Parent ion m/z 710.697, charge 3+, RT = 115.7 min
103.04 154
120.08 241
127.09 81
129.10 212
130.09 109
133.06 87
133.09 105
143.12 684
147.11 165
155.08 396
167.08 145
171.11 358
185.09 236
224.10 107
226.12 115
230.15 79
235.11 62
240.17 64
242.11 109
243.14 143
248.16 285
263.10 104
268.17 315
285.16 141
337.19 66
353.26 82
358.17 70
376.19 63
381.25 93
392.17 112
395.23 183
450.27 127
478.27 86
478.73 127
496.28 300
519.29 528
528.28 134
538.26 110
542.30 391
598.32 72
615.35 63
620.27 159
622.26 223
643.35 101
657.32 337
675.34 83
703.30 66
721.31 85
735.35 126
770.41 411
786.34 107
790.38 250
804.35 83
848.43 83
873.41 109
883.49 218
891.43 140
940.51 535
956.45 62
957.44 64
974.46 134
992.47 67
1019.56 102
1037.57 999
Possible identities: {"AVNKDFDTTTPGLLDFFTK": "99%"}
Mods: none; Molecular formula: C98H148N22O31; Theoretical neutral mass: 2129.0681 Da; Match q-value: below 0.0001; Source protein: DUF262 domain-containing protein (HCBAA847_0939, A0AAI8MIL9); Protein positions: 289-307; Observed mass: 2129.069 Da
Assigned peaks:
103.04 154 ?
120.08 241 imm F
127.09 81 internal-PG-28
129.10 212 y1-18
130.09 109 y1-17
133.06 87 ?
133.09 105 ?
143.12 684 a2
147.11 165 y1
155.08 396 internal-PG
167.08 145 ?
171.11 358 b2
185.09 236 ?
224.10 107 ?
226.12 115 ?
230.15 79 y2-18
235.11 62 internal-DF-28
240.17 64 ?
242.11 109 ?
243.14 143 internal-NK
248.16 285 y2
263.10 104 internal-DF
268.17 315 internal-PGL
285.16 141 b3
337.19 66 ?
353.26 82 ?
358.17 70 internal-NKD
376.19 63 internal-LDF
381.25 93 internal-PGLL
392.17 112 ?
395.23 183 y3
450.27 127 ?
478.27 86 ?
478.73 127 ?
496.28 300 internal-PGLLD
519.29 528 y9^2
528.28 134 b5
538.26 110 b10-18^2
542.30 391 y4
598.32 72 ?
615.35 63 ?
620.27 159 ?
622.26 223 ?
643.35 101 internal-PGLLDF
657.32 337 y5
675.34 83 b6
703.30 66 ?
721.31 85 ?
735.35 126 ?
770.41 411 y6
786.34 107 ?
790.38 250 b7
804.35 83 ?
848.43 83 ?
873.41 109 b8-18
883.49 218 y7
891.43 140 b8
940.51 535 y8
956.45 62 ?
957.44 64 ?
974.46 134 b9-18
992.47 67 b9
1019.56 102 y9-18
1037.57 999 y9

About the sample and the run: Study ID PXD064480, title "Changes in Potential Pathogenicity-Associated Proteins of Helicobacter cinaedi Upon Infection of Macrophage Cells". The sample comes from Helicobacter cinaedi CCUG 18818 = ATCC BAA-847. Sample details: strain: ATCC BAA-847. Proteins were digested with trypsin. Measurements were performed with Q Exactive HF as the instrument.